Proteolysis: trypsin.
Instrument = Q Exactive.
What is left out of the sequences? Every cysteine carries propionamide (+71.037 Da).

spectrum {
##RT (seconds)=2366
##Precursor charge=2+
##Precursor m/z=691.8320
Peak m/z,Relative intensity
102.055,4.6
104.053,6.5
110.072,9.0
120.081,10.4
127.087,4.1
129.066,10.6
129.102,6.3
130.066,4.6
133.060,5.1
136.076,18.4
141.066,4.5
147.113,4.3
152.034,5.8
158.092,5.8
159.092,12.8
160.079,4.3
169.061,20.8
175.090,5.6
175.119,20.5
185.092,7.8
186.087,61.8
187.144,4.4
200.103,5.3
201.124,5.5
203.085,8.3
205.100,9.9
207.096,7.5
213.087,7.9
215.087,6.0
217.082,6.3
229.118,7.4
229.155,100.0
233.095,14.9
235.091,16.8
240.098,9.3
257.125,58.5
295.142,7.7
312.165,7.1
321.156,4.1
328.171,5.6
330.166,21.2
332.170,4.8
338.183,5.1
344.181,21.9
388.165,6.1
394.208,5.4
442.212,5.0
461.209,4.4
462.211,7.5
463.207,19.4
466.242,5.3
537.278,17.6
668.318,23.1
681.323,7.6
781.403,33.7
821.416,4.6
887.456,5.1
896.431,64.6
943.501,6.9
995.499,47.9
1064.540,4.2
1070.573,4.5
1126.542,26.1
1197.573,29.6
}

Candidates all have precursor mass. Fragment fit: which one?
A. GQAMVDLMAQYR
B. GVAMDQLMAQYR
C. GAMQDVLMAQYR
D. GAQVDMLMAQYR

Final answer: A, GQAMVDLMAQYR. For the b and y ions, the match counts are 13 for A, 6 for B, 9 for C and 9 for D.

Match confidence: high, 99%
Peak assignments: 175.12 y_1 | 338.18 y_2 | 466.24 y_3 | 537.28 y_4 | 668.32 y_5 | 781.40 y_6 | 896.43 y_7 | 995.50 y_8 | 1126.54 y_9 | 1197.57 y_10 | 186.09 b_2 | 257.13 b_3 | 388.17 b_4 | 321.16 y_2-NH3 | 169.06 b_2-NH3 | 240.10 b_3-NH3 | 158.09 a_2 | 175.09 int. AM-CO | 200.10 int. QA | 201.12 int. DL-CO | 203.09 int. AM | 229.12 int. DL | 104.05 immonium M | 136.08 immonium Y